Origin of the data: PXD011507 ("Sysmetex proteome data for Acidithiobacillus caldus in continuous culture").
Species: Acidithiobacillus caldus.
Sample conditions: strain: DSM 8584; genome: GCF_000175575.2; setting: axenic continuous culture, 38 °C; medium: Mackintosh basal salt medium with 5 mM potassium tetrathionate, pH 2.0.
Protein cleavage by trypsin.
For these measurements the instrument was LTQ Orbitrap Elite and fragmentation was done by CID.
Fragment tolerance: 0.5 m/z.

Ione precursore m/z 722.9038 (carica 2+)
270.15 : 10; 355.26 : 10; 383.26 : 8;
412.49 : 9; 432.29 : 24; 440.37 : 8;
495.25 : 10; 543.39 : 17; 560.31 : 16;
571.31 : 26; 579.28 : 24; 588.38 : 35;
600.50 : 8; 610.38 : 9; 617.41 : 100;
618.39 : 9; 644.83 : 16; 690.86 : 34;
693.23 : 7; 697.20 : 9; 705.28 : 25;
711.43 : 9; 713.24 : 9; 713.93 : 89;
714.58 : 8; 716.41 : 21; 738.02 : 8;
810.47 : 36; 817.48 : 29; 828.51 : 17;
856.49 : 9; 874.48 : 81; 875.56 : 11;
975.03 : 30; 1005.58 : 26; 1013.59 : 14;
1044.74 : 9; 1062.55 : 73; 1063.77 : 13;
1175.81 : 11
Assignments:
* 617.41 = y6
* 713.93 = precursor-H2O++
* 874.48 = y9
* 1062.55 = y11
* 810.47 = b9-H2O
* 588.38 = y12++
* 817.48 = y8
* 1005.58 = y10
* 571.31 = b6
* 432.29 = y4
* 716.41 = y7
* 828.51 = b9
* 543.39 = a6
* 644.83 = y13++
* 560.31 = y5
* 1013.59 = b11
* 875.56 = y9 isotope
* 355.26 = a4
* 270.15 = b3
* 618.39 = y6 isotope
* 610.38 = b7-H2O
* 711.43 = b8-H2O
* 856.49 = y9-H2O
* 383.26 = b4
* 440.37 = b5
Sequence: VGILGMGTVGQGTVR
Certainty: 0.99
PTMs: none
Formula: C61H109N19O19S
Calculated monoisotopic mass: 1443.7868 Da
Error: +4.3 ppm
Bond coverage: 10 of 14
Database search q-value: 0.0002
Stretches of unproven order: V1-G2, G12-R15